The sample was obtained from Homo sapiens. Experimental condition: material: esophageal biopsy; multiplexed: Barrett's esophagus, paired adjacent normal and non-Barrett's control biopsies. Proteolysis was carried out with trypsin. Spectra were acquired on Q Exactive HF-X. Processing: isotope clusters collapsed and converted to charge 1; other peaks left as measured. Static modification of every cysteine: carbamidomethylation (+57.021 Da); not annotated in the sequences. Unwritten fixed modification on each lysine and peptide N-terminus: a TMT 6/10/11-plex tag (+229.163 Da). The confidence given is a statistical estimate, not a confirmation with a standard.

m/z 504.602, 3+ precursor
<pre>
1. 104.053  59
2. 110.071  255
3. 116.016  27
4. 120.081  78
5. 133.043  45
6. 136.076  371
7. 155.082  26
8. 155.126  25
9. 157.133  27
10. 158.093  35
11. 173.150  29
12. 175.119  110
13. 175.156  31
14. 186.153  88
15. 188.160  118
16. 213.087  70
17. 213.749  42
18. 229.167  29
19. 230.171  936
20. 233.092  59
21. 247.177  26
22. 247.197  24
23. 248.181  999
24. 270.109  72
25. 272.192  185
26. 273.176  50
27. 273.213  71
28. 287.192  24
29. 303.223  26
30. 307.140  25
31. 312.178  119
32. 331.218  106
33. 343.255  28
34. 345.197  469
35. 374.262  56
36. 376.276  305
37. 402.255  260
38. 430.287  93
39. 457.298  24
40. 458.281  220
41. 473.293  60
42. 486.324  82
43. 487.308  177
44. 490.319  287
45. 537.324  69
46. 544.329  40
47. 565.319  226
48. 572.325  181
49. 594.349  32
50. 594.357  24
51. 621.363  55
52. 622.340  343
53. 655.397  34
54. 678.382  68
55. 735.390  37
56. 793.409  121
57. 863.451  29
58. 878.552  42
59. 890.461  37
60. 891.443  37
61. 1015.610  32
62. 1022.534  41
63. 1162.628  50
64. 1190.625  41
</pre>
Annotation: 376.276: y_1; 490.319: y_2; 621.363: y_3; 678.382: y_4; 793.409: y_5; 890.461: y_6; 331.218: b_1; 402.255: b_2; 565.319: b_3; 622.340: b_4; 891.443: b_7; 473.293: y_2-NH3; 303.223: a_1; 374.262: a_2; 537.324: a_3; 594.349: a_4; 863.451: a_7; 270.109: GPN[Deamidated] internal; 104.053: immonium M; 136.076: immonium Y; 230.171: tag ion
Possible identities:
- TAYGPN[Deamidated]GMNK, 0.99
Theoretical neutral mass: 1510.7856 Da
Bonds covered: 9 of 9
Stretches of unproven order: none